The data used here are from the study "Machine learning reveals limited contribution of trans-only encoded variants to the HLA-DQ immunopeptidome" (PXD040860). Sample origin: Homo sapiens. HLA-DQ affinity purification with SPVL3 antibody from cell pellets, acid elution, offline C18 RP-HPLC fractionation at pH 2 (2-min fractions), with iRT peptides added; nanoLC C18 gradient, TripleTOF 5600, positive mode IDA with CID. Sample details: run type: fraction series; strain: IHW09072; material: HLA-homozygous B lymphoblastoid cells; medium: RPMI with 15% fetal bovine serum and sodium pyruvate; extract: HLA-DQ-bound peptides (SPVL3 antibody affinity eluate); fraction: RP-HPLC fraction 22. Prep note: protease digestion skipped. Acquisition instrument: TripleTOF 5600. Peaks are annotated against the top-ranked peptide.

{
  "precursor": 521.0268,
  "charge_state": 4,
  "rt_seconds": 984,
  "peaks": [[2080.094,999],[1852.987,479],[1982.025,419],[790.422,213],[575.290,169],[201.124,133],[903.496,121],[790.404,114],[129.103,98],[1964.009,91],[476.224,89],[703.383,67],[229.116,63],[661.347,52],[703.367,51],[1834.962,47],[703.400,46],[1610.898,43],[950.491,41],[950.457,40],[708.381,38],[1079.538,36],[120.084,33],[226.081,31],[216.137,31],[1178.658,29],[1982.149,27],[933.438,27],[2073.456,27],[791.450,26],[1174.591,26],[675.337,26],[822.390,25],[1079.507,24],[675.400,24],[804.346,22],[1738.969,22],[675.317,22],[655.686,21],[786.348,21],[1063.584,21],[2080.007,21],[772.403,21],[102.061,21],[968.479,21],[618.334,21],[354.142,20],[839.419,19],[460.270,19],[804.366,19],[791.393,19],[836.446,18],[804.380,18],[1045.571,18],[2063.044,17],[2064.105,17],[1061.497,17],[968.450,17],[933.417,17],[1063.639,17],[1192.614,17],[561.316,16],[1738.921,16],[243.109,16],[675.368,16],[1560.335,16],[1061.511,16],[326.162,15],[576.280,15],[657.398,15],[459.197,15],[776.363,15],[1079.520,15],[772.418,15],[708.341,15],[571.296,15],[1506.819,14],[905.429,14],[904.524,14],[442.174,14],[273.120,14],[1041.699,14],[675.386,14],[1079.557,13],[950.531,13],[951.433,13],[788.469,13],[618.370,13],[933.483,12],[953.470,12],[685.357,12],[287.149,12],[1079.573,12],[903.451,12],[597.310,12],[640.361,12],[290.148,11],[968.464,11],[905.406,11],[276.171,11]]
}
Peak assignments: y2 +RD = 290.15 | y3 +W = 476.22 | y4 +V = 575.29 | y5 +K = 703.38 | y6 +S = 790.42 | y7 +L = 903.50 | y9 +FK = 1178.66 | y12 +FRE = 1610.90 | y13 +Q = 1738.92 | y14 +N = 1852.99 | y14+++ = 618.33 | y15 +E = 1982.03 | y15+++ = 661.35 | b2 +VE = 229.12 | b12 = 1506.82 | y2-NH3 = 273.12 | y3-NH3 = 459.20 | y6-H2O = 772.40 | y14-H2O = 1834.96 | y15-H2O = 1964.01 | a2 = 201.12 | NQ internal = 243.11 | FK internal = 276.17 | REFK internal = 561.32
Candidate peptides:
1. VENQFREFKLSKVWRD (secure)
Mass error: -3.5 ppm; Explained intensity: 45%; Cleavages seen: 11 of 15; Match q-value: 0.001; Protein match: Transferrin receptor protein 1 (TFRC, P02786); Organism: Homo sapiens; Neutral mass: 2080.078 Da; Stretches of unproven order: F5-E7, F8-K9, R15-D16